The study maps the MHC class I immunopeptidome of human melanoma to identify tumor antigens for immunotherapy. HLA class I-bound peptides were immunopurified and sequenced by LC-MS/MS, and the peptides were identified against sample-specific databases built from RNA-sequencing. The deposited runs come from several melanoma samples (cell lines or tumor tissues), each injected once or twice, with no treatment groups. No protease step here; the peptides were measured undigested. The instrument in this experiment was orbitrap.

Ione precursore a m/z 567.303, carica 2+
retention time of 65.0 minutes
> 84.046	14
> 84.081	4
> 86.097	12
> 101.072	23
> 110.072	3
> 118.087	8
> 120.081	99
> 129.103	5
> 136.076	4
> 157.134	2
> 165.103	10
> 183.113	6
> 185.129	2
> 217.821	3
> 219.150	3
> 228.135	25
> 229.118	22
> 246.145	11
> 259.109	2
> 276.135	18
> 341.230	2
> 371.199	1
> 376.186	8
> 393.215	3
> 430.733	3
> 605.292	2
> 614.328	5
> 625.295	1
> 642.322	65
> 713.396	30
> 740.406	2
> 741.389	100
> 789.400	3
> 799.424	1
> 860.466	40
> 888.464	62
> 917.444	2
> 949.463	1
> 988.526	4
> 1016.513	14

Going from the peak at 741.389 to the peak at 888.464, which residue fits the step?
It works out to 147.075, which fits phenylalanine (F) (residue mass 147.068).

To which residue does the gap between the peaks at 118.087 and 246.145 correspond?
A difference of 128.058 is observed; it matches glutamine (Q), residue mass 128.059.

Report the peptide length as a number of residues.
10 amino acid residues.

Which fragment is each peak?
84.046 (imm(E-H2O)), 86.097 (imm(L/I)), 101.072 (imm(Q)), 118.087 (y1), 120.081 (imm(F)), 157.134 (a2), 185.129 (b2), 228.135 (y2-H2O), 229.118 (y2-NH3), 246.145 (y2), 276.135 (FQ internal), 341.230 (b3), 371.199 (b7²⁺), 376.186 (y3-NH3), 393.215 (y3), 614.328 (a6), 625.295 (b6-NH3), 642.322 (b6), 713.396 (a7), 741.389 (b7), 860.466 (a8), 888.464 (b8), 949.463 (y8), 988.526 (a9), 1016.513 (b9)

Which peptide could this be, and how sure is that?
ALRDGEVFQV
Probability correct: 0.99
Runners-up: none found

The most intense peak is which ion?
The m/z 741.389 peak is b7, meaning the first 7 residues (ALRDGEV), charge 1+.